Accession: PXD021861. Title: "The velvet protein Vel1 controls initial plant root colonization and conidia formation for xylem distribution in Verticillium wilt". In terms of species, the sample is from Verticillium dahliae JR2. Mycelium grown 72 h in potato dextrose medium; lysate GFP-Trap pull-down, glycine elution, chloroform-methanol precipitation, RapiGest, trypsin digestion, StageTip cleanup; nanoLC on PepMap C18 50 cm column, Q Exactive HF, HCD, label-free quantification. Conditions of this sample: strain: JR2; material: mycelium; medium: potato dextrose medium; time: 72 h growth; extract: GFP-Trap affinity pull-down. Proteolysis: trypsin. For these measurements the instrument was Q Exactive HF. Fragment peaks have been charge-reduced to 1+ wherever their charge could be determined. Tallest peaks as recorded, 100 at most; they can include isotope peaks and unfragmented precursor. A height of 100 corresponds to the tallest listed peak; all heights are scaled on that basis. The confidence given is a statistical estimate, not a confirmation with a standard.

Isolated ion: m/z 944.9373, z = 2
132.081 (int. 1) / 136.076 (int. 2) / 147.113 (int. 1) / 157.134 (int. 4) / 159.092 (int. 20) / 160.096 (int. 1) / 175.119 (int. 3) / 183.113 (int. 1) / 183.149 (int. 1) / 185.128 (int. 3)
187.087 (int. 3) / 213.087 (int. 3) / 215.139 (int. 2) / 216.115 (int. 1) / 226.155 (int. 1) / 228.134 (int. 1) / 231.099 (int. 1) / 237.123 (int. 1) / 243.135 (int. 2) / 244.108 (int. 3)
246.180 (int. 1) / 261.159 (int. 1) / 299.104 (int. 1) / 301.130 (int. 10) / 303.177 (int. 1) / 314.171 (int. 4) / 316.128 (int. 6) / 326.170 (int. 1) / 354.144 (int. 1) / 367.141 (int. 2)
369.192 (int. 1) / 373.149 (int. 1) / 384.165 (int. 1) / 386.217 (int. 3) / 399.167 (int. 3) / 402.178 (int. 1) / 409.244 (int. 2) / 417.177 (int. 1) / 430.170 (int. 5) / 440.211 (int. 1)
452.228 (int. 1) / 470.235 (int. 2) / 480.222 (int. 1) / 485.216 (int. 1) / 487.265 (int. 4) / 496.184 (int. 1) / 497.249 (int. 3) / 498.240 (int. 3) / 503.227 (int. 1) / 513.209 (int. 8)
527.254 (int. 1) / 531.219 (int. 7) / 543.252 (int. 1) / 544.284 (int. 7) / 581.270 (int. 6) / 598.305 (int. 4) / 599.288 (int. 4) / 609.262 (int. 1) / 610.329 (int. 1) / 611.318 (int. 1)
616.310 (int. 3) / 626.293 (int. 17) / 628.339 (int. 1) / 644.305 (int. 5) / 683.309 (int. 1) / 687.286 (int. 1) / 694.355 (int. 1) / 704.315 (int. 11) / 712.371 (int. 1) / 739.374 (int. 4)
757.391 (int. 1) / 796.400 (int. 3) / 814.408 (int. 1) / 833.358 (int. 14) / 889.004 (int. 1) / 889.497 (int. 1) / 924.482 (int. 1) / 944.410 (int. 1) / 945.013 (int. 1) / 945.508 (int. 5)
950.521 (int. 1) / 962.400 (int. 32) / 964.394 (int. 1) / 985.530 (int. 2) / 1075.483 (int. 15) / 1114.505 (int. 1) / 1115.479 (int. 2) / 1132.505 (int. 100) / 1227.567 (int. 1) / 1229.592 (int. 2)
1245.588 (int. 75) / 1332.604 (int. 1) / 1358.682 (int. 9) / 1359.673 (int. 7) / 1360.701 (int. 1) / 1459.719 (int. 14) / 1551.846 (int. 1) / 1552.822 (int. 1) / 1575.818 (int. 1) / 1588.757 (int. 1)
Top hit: GGWETILGIEEC(+57.02)GPSQR (90%)
Mods: carbamidomethylation on C12 | Monoisotopic mass: 1887.8785 Da | Explained intensity: 80% | Order not shown by the fragments: G1-W3, P14-S15
Labelled peaks:
mz,ion
175.119,y1
303.177,y2
487.265,y4
544.284,y5
704.315,y6
833.358,y7
962.400,y8
1075.483,y9
1132.505,y10
1245.588,y11
1358.682,y12
1459.719,y13
1588.757,y14
301.130,b3
430.170,b4
531.219,b5
644.305,b6
757.391,b7
814.408,b8
470.235,y4-NH3
527.254,y5-NH3
687.286,y6-NH3
1114.505,y10-H2O
1115.479,y10-NH3
513.209,b5-H2O
626.293,b6-H2O
739.374,b7-H2O
796.400,b8-H2O
402.178,a4
503.227,a5
616.310,a6
213.087,int. ET-H2O
215.139,int. TI
216.115,int. GW-CO
231.099,int. ET
243.135,int. IE
244.108,int. GW
316.128,int. WE
373.149,int. GWE
399.167,int. WET-H2O
417.177,int. WET
159.092,immonium W
160.096,immonium W+i